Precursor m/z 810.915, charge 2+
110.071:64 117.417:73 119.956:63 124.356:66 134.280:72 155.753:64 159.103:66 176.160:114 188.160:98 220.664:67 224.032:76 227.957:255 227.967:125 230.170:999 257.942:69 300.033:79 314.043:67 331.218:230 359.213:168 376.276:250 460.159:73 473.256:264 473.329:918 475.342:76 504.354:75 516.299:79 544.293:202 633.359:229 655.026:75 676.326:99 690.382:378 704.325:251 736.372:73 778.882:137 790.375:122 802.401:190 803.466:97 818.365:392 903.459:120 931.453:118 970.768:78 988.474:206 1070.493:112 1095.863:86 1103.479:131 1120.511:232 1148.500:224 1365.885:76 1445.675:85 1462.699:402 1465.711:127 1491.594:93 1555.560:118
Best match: (+229.16)-ENAC(+57.02)NLGC(+57.02)PK(+229.16)
ID confidence: 99%
Explained intensity: 65%
Bonds covered: 9 of 9
Specificity: one end was not made by the enzyme
Peak annotations: 376.276 -> y_1+ | 473.329 -> y_2+ | 633.359 -> y_3+ | 690.382 -> y_4+ | 803.466 -> y_5+ | 359.213 -> b_1+ | 473.256 -> b_2+ | 544.293 -> b_3+ | 704.325 -> b_4+ | 818.365 -> b_5+ | 931.453 -> b_6+ | 988.474 -> b_7+ | 1148.500 -> b_8+ | 331.218 -> a_1+ | 516.299 -> a_3+ | 676.326 -> a_4+ | 790.375 -> a_5+ | 903.459 -> a_6+ | 1120.511 -> a_8+ | 802.401 -> prec-NH3++ | 460.159 -> internal NAC(+57.02)N | 230.170 -> cleaved tag

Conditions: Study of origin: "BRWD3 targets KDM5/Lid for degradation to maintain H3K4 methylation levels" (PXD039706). The sample analysed here came from Drosophila melanogaster. Conditions of this sample: material: embryos; time: 18-24 h after egg laying; extract: anti-HA immunoprecipitation; mixed conditions: BRWD3-HA IP and Oregon-R control IP, 3 replicates each. Enzyme used for proteolysis: trypsin. Instrument: Orbitrap Fusion; fragmentation: HCD.